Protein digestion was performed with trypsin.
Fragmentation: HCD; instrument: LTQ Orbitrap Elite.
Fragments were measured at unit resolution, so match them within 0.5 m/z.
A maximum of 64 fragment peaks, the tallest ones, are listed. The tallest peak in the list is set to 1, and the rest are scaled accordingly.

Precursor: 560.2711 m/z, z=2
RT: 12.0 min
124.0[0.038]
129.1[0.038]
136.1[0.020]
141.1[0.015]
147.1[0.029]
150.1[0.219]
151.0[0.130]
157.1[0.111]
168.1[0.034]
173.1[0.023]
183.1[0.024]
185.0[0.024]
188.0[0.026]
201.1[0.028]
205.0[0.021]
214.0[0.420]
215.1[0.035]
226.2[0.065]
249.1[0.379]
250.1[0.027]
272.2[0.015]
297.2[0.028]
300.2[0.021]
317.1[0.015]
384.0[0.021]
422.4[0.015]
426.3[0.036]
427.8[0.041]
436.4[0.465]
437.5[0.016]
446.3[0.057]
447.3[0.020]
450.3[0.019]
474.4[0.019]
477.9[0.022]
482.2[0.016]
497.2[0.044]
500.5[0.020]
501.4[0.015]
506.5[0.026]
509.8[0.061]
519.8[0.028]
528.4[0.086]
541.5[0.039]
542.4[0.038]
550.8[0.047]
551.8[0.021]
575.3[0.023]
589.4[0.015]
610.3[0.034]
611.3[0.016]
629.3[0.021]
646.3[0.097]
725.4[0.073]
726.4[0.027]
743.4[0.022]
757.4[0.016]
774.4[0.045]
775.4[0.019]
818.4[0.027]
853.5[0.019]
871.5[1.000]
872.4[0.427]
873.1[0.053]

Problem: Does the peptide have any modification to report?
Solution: Yes. Present: oxidation on M2.

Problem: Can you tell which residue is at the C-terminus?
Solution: Lysine (K)

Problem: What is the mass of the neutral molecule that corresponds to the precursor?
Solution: The m/z less the proton mass (1.00728), all multiplied by 2, is 1118.528 Da.

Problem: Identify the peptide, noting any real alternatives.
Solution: TM(ox)PQAEALDK
Certainty: 0.99

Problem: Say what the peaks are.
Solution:
y1-H2O	129.1
y1	147.1
b2	249.1
y8²⁺	436.4
y9²⁺	509.8
y5	575.3
y6-NH3	629.3
y6	646.3
y7	774.4
y7 isotope	775.4
y8	871.5
y8 isotope	872.4

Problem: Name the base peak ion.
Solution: The peak at m/z 871.5 belongs to y8, i.e. the last 8 residues (PQAEALDK), charge 1+.

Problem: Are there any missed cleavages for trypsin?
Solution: None present.

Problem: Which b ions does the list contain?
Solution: b2.